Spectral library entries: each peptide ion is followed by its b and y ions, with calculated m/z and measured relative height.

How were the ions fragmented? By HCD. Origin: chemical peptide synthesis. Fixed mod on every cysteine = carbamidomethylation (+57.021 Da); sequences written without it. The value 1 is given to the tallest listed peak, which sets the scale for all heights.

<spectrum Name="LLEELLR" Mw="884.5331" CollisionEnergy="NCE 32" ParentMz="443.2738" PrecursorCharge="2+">
<msms>
  <pt m_z="175.119" rel="0.18" ann="y(1)"/>
  <pt m_z="227.175" rel="0.16" ann="b(2)"/>
  <pt m_z="288.203" rel="0.09" ann="y(2)"/>
  <pt m_z="356.218" rel="0.01" ann="b(3)"/>
  <pt m_z="386.732" rel="0.01" ann="y(6)²⁺"/>
  <pt m_z="401.287" rel="0.14" ann="y(3)"/>
  <pt m_z="485.261" rel="0.02" ann="b(4)"/>
  <pt m_z="530.330" rel="0.25" ann="y(4)"/>
  <pt m_z="598.345" rel="0.01" ann="b(5)"/>
  <pt m_z="659.372" rel="1.00" ann="y(5)"/>
  <pt m_z="772.456" rel="0.32" ann="y(6)"/>
</msms>
</spectrum>

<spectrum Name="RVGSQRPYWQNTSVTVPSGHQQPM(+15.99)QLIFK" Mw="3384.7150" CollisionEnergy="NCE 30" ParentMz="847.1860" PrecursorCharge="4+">
<msms>
  <pt m_z="147.113" rel="0.25" ann="y(1)"/>
  <pt m_z="294.181" rel="0.78" ann="y(2)"/>
  <pt m_z="342.699" rel="0.04" ann="b(6)²⁺"/>
  <pt m_z="407.265" rel="0.11" ann="y(3)"/>
  <pt m_z="446.752" rel="0.05" ann="y(7)²⁺"/>
  <pt m_z="520.349" rel="0.07" ann="y(4)"/>
  <pt m_z="565.796" rel="0.06" ann="b(9)²⁺"/>
  <pt m_z="574.810" rel="0.06" ann="y(9)²⁺"/>
  <pt m_z="587.632" rel="0.11" ann="b(15)³⁺"/>
  <pt m_z="629.826" rel="0.05" ann="b(10)²⁺"/>
  <pt m_z="643.340" rel="0.13" ann="y(10)²⁺"/>
  <pt m_z="737.371" rel="0.30" ann="b(12)²⁺"/>
  <pt m_z="746.710" rel="0.31" ann="b(20)³⁺"/>
  <pt m_z="752.720" rel="0.25" ann="y(20)³⁺"/>
  <pt m_z="763.893" rel="0.38" ann="y(13)²⁺"/>
  <pt m_z="780.887" rel="0.13" ann="b(13)²⁺"/>
  <pt m_z="789.396" rel="0.67" ann="b(21)³⁺"/>
  <pt m_z="813.427" rel="0.06" ann="y(14)²⁺"/>
  <pt m_z="830.421" rel="0.25" ann="b(14)²⁺"/>
  <pt m_z="832.083" rel="0.73" ann="b(22)³⁺"/>
  <pt m_z="880.945" rel="0.44" ann="b(15)²⁺"/>
  <pt m_z="892.496" rel="0.49" ann="y(7)"/>
  <pt m_z="913.445" rel="0.17" ann="b(24)³⁺"/>
  <pt m_z="930.479" rel="1.00" ann="b(16)²⁺"/>
  <pt m_z="956.132" rel="0.27" ann="b(25)³⁺"/>
  <pt m_z="993.826" rel="0.26" ann="b(26)³⁺"/>
  <pt m_z="1020.555" rel="0.14" ann="y(8)"/>
  <pt m_z="1022.522" rel="0.15" ann="b(18)²⁺"/>
  <pt m_z="1031.521" rel="0.19" ann="b(27)³⁺"/>
  <pt m_z="1051.032" rel="0.46" ann="b(19)²⁺"/>
  <pt m_z="1119.562" rel="0.21" ann="b(20)²⁺"/>
  <pt m_z="1148.613" rel="0.13" ann="y(9)"/>
  <pt m_z="1183.591" rel="0.09" ann="b(21)²⁺"/>
  <pt m_z="1247.620" rel="0.14" ann="b(22)²⁺"/>
  <pt m_z="1526.778" rel="0.06" ann="y(13)"/>
</msms>
</spectrum>

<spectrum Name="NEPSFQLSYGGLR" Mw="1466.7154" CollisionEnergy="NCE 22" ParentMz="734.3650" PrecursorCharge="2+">
<msms>
  <pt m_z="175.119" rel="0.02" ann="y(1)"/>
  <pt m_z="244.093" rel="0.12" ann="b(2)"/>
  <pt m_z="402.246" rel="0.03" ann="y(4)"/>
  <pt m_z="565.309" rel="0.03" ann="y(5)"/>
  <pt m_z="612.822" rel="1.00" ann="y(11)²⁺"/>
  <pt m_z="652.341" rel="0.08" ann="y(6)"/>
  <pt m_z="677.344" rel="0.03" ann="y(12)²⁺"/>
  <pt m_z="703.305" rel="0.02" ann="b(6)"/>
  <pt m_z="765.425" rel="0.04" ann="y(7)"/>
  <pt m_z="893.484" rel="0.04" ann="y(8)"/>
  <pt m_z="1040.552" rel="0.02" ann="y(9)"/>
  <pt m_z="1127.584" rel="0.02" ann="y(10)"/>
  <pt m_z="1224.637" rel="0.25" ann="y(11)"/>
</msms>
</spectrum>

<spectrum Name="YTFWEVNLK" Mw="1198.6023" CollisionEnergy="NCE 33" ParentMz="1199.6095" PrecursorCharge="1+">
<msms>
  <pt m_z="147.113" rel="0.14" ann="y(1)"/>
  <pt m_z="260.197" rel="0.21" ann="y(2)"/>
  <pt m_z="265.118" rel="0.15" ann="b(2)"/>
  <pt m_z="374.240" rel="1.00" ann="y(3)"/>
  <pt m_z="412.187" rel="0.33" ann="b(3)"/>
  <pt m_z="473.308" rel="0.91" ann="y(4)"/>
  <pt m_z="598.266" rel="0.33" ann="b(4)"/>
  <pt m_z="602.351" rel="0.58" ann="y(5)"/>
  <pt m_z="727.309" rel="0.91" ann="b(5)"/>
  <pt m_z="788.430" rel="0.46" ann="y(6)"/>
  <pt m_z="826.377" rel="0.30" ann="b(6)"/>
  <pt m_z="935.499" rel="0.26" ann="y(7)"/>
  <pt m_z="940.420" rel="0.25" ann="b(7)"/>
  <pt m_z="1053.504" rel="0.25" ann="b(8)"/>
</msms>
</spectrum>

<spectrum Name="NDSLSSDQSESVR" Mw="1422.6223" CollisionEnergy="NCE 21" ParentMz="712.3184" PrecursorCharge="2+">
<msms>
  <pt m_z="175.119" rel="0.12" ann="y(1)"/>
  <pt m_z="230.077" rel="0.39" ann="b(2)"/>
  <pt m_z="317.109" rel="0.22" ann="b(3)"/>
  <pt m_z="361.219" rel="0.14" ann="y(3)"/>
  <pt m_z="430.193" rel="0.20" ann="b(4)"/>
  <pt m_z="490.262" rel="0.10" ann="y(4)"/>
  <pt m_z="517.225" rel="0.20" ann="b(5)"/>
  <pt m_z="577.294" rel="0.15" ann="y(5)"/>
  <pt m_z="597.784" rel="0.16" ann="y(11)²⁺"/>
  <pt m_z="655.297" rel="0.06" ann="y(12)²⁺"/>
  <pt m_z="705.353" rel="0.09" ann="y(6)"/>
  <pt m_z="820.380" rel="0.18" ann="y(7)"/>
  <pt m_z="847.343" rel="0.07" ann="b(8)"/>
  <pt m_z="907.412" rel="0.43" ann="y(8)"/>
  <pt m_z="994.444" rel="1.00" ann="y(9)"/>
  <pt m_z="1107.528" rel="0.25" ann="y(10)"/>
  <pt m_z="1194.560" rel="0.25" ann="y(11)"/>
</msms>
</spectrum>

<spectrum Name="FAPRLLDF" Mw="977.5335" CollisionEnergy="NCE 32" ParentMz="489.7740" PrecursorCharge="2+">
<msms>
  <pt m_z="166.086" rel="0.24" ann="y(1)"/>
  <pt m_z="219.113" rel="0.15" ann="b(2)"/>
  <pt m_z="281.113" rel="0.11" ann="y(2)"/>
  <pt m_z="380.721" rel="0.08" ann="y(6)²⁺"/>
  <pt m_z="472.267" rel="0.03" ann="b(4)"/>
  <pt m_z="585.351" rel="0.03" ann="b(5)"/>
  <pt m_z="663.382" rel="0.03" ann="y(5)"/>
  <pt m_z="698.435" rel="0.07" ann="b(6)"/>
  <pt m_z="760.435" rel="1.00" ann="y(6)"/>
  <pt m_z="813.462" rel="0.15" ann="b(7)"/>
  <pt m_z="831.472" rel="0.12" ann="y(7)"/>
</msms>
</spectrum>

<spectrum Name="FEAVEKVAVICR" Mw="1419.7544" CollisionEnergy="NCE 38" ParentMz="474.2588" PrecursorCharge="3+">
<msms>
  <pt m_z="175.119" rel="0.43" ann="y(1)"/>
  <pt m_z="274.155" rel="0.03" ann="y(4)²⁺"/>
  <pt m_z="277.118" rel="0.30" ann="b(2)"/>
  <pt m_z="335.150" rel="0.11" ann="y(2)"/>
  <pt m_z="348.155" rel="0.10" ann="b(3)"/>
  <pt m_z="423.255" rel="0.07" ann="y(7)²⁺"/>
  <pt m_z="448.234" rel="0.31" ann="y(3)"/>
  <pt m_z="487.776" rel="0.02" ann="y(8)²⁺"/>
  <pt m_z="537.310" rel="0.02" ann="y(9)²⁺"/>
  <pt m_z="547.302" rel="0.33" ann="y(4)"/>
  <pt m_z="572.829" rel="0.02" ann="y(10)²⁺"/>
  <pt m_z="618.339" rel="1.00" ann="y(5)"/>
  <pt m_z="637.350" rel="0.08" ann="y(11)²⁺"/>
  <pt m_z="717.408" rel="0.66" ann="y(6)"/>
  <pt m_z="803.430" rel="0.03" ann="b(7)"/>
  <pt m_z="845.503" rel="0.24" ann="y(7)"/>
  <pt m_z="974.545" rel="0.16" ann="y(8)"/>
  <pt m_z="1073.614" rel="0.03" ann="y(9)"/>
</msms>
</spectrum>

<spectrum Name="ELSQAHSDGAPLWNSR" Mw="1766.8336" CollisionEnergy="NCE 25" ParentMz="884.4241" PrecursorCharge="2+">
<msms>
  <pt m_z="376.194" rel="0.15" ann="y(3)"/>
  <pt m_z="562.273" rel="0.18" ann="y(4)"/>
  <pt m_z="620.297" rel="0.22" ann="y(11)²⁺"/>
  <pt m_z="666.321" rel="0.69" ann="b(6)"/>
  <pt m_z="719.845" rel="0.24" ann="y(13)²⁺"/>
  <pt m_z="753.353" rel="0.16" ann="b(7)"/>
  <pt m_z="763.361" rel="0.87" ann="y(14)²⁺"/>
  <pt m_z="772.410" rel="1.00" ann="y(6)"/>
  <pt m_z="868.380" rel="0.42" ann="b(8)"/>
  <pt m_z="900.469" rel="0.59" ann="y(8)"/>
  <pt m_z="996.438" rel="0.54" ann="b(10)"/>
  <pt m_z="1015.496" rel="0.24" ann="y(9)"/>
  <pt m_z="1102.528" rel="0.82" ann="y(10)"/>
  <pt m_z="1239.587" rel="0.80" ann="y(11)"/>
  <pt m_z="1310.624" rel="0.19" ann="y(12)"/>
</msms>
</spectrum>

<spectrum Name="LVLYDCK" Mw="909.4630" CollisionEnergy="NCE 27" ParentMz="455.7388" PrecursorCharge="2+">
<msms>
  <pt m_z="147.113" rel="0.24" ann="y(1)"/>
  <pt m_z="213.160" rel="0.42" ann="b(2)"/>
  <pt m_z="307.143" rel="0.23" ann="y(2)"/>
  <pt m_z="326.244" rel="0.02" ann="b(3)"/>
  <pt m_z="349.663" rel="0.07" ann="y(5)²⁺"/>
  <pt m_z="422.170" rel="0.14" ann="y(3)"/>
  <pt m_z="585.234" rel="0.27" ann="y(4)"/>
  <pt m_z="698.318" rel="1.00" ann="y(5)"/>
  <pt m_z="764.365" rel="0.04" ann="b(6)"/>
  <pt m_z="797.386" rel="0.14" ann="y(6)"/>
</msms>
</spectrum>

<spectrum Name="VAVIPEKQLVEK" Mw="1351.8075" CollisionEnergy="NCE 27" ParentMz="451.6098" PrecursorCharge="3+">
<msms>
  <pt m_z="147.113" rel="0.10" ann="y(1)"/>
  <pt m_z="171.113" rel="0.27" ann="b(2)"/>
  <pt m_z="270.181" rel="0.05" ann="b(3)"/>
  <pt m_z="276.155" rel="0.03" ann="y(2)"/>
  <pt m_z="372.734" rel="0.01" ann="y(6)²⁺"/>
  <pt m_z="375.224" rel="0.01" ann="y(3)"/>
  <pt m_z="383.265" rel="0.02" ann="b(4)"/>
  <pt m_z="485.782" rel="1.00" ann="y(8)²⁺"/>
  <pt m_z="488.308" rel="0.02" ann="y(4)"/>
  <pt m_z="542.324" rel="0.23" ann="y(9)²⁺"/>
  <pt m_z="591.858" rel="0.18" ann="y(10)²⁺"/>
  <pt m_z="627.377" rel="0.58" ann="y(11)²⁺"/>
  <pt m_z="744.461" rel="0.04" ann="y(6)"/>
  <pt m_z="873.504" rel="0.02" ann="y(7)"/>
  <pt m_z="970.557" rel="0.34" ann="y(8)"/>
</msms>
</spectrum>

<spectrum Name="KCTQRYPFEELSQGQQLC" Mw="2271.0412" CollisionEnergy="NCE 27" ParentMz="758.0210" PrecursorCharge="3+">
<msms>
  <pt m_z="179.048" rel="1.00" ann="y(1)"/>
  <pt m_z="292.133" rel="0.40" ann="y(2)"/>
  <pt m_z="420.191" rel="0.05" ann="y(3)"/>
  <pt m_z="541.266" rel="0.02" ann="b(8)²⁺"/>
  <pt m_z="605.271" rel="0.02" ann="y(5)"/>
  <pt m_z="605.787" rel="0.07" ann="b(9)²⁺"/>
  <pt m_z="670.309" rel="0.12" ann="b(10)²⁺"/>
  <pt m_z="674.340" rel="0.02" ann="b(5)"/>
  <pt m_z="726.851" rel="0.25" ann="b(11)²⁺"/>
  <pt m_z="770.367" rel="0.23" ann="b(12)²⁺"/>
  <pt m_z="834.396" rel="0.30" ann="b(13)²⁺"/>
  <pt m_z="837.404" rel="0.02" ann="b(6)"/>
  <pt m_z="862.907" rel="0.17" ann="b(14)²⁺"/>
  <pt m_z="926.936" rel="0.39" ann="b(15)²⁺"/>
  <pt m_z="990.965" rel="0.69" ann="b(16)²⁺"/>
  <pt m_z="1047.507" rel="0.34" ann="b(17)²⁺"/>
  <pt m_z="1210.567" rel="0.02" ann="b(9)"/>
  <pt m_z="1339.610" rel="0.02" ann="b(10)"/>
  <pt m_z="1452.694" rel="0.03" ann="b(11)"/>
</msms>
</spectrum>

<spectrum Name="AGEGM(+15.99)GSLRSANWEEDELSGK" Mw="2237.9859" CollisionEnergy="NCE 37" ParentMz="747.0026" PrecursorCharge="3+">
<msms>
  <pt m_z="129.066" rel="0.33" ann="b(2)"/>
  <pt m_z="147.113" rel="0.34" ann="y(1)"/>
  <pt m_z="204.134" rel="0.64" ann="y(2)"/>
  <pt m_z="258.108" rel="0.14" ann="b(3)"/>
  <pt m_z="291.166" rel="1.00" ann="y(3)"/>
  <pt m_z="315.130" rel="0.05" ann="b(4)"/>
  <pt m_z="404.250" rel="0.32" ann="y(4)"/>
  <pt m_z="533.293" rel="0.20" ann="y(5)"/>
  <pt m_z="648.320" rel="0.18" ann="y(6)"/>
  <pt m_z="777.362" rel="0.36" ann="y(7)"/>
  <pt m_z="817.394" rel="0.08" ann="y(14)²⁺"/>
  <pt m_z="860.910" rel="0.08" ann="y(15)²⁺"/>
  <pt m_z="889.421" rel="0.22" ann="y(16)²⁺"/>
  <pt m_z="906.405" rel="0.26" ann="y(8)"/>
  <pt m_z="991.450" rel="0.08" ann="y(18)²⁺"/>
  <pt m_z="1092.484" rel="0.08" ann="y(9)"/>
</msms>
</spectrum>

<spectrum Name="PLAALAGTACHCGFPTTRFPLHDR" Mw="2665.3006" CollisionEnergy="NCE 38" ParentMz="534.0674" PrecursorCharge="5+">
<msms>
  <pt m_z="143.073" rel="0.02" ann="y(3)³⁺"/>
  <pt m_z="175.119" rel="1.00" ann="y(1)"/>
  <pt m_z="211.144" rel="0.68" ann="b(2)"/>
  <pt m_z="214.106" rel="0.04" ann="y(3)²⁺"/>
  <pt m_z="282.181" rel="0.85" ann="b(3)"/>
  <pt m_z="290.146" rel="0.12" ann="y(2)"/>
  <pt m_z="319.174" rel="0.04" ann="y(5)²⁺"/>
  <pt m_z="353.218" rel="0.83" ann="b(4)"/>
  <pt m_z="413.891" rel="0.07" ann="y(10)³⁺"/>
  <pt m_z="427.205" rel="0.20" ann="y(3)"/>
  <pt m_z="466.302" rel="0.27" ann="b(5)"/>
  <pt m_z="470.759" rel="0.04" ann="y(7)²⁺"/>
  <pt m_z="521.283" rel="0.10" ann="y(8)²⁺"/>
  <pt m_z="537.340" rel="0.03" ann="b(6)"/>
  <pt m_z="540.289" rel="0.03" ann="y(4)"/>
  <pt m_z="571.807" rel="0.16" ann="y(9)²⁺"/>
  <pt m_z="580.951" rel="0.25" ann="y(14)³⁺"/>
  <pt m_z="620.333" rel="0.76" ann="y(10)²⁺"/>
  <pt m_z="628.307" rel="0.04" ann="b(18)³⁺"/>
  <pt m_z="634.295" rel="0.14" ann="y(15)³⁺"/>
  <pt m_z="637.342" rel="0.19" ann="y(5)"/>
  <pt m_z="657.974" rel="0.09" ann="y(16)³⁺"/>
  <pt m_z="691.656" rel="0.08" ann="y(17)³⁺"/>
  <pt m_z="693.867" rel="0.08" ann="y(11)²⁺"/>
  <pt m_z="710.663" rel="0.18" ann="y(18)³⁺"/>
  <pt m_z="722.378" rel="0.50" ann="y(12)²⁺"/>
  <pt m_z="734.342" rel="0.14" ann="y(19)³⁺"/>
  <pt m_z="784.410" rel="0.12" ann="y(6)"/>
  <pt m_z="802.394" rel="0.63" ann="y(13)²⁺"/>
  <pt m_z="870.923" rel="0.28" ann="y(14)²⁺"/>
  <pt m_z="950.938" rel="0.20" ann="y(15)²⁺"/>
  <pt m_z="986.457" rel="0.10" ann="y(16)²⁺"/>
  <pt m_z="1101.010" rel="0.04" ann="y(19)²⁺"/>
</msms>
</spectrum>

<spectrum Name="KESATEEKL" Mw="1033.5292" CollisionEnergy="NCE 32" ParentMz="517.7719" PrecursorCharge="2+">
<msms>
  <pt m_z="132.102" rel="0.13" ann="y(1)"/>
  <pt m_z="258.145" rel="0.32" ann="b(2)"/>
  <pt m_z="260.197" rel="0.55" ann="y(2)"/>
  <pt m_z="389.239" rel="0.27" ann="y(3)"/>
  <pt m_z="416.214" rel="0.11" ann="b(4)"/>
  <pt m_z="452.225" rel="0.07" ann="b(8)²⁺"/>
  <pt m_z="517.262" rel="0.11" ann="b(5)"/>
  <pt m_z="518.282" rel="1.00" ann="y(4)"/>
  <pt m_z="619.330" rel="0.16" ann="y(5)"/>
  <pt m_z="646.304" rel="0.43" ann="b(6)"/>
  <pt m_z="690.367" rel="0.10" ann="y(6)"/>
  <pt m_z="775.347" rel="0.81" ann="b(7)"/>
  <pt m_z="777.399" rel="0.78" ann="y(7)"/>
  <pt m_z="903.442" rel="0.19" ann="b(8)"/>
  <pt m_z="906.441" rel="0.69" ann="y(8)"/>
</msms>
</spectrum>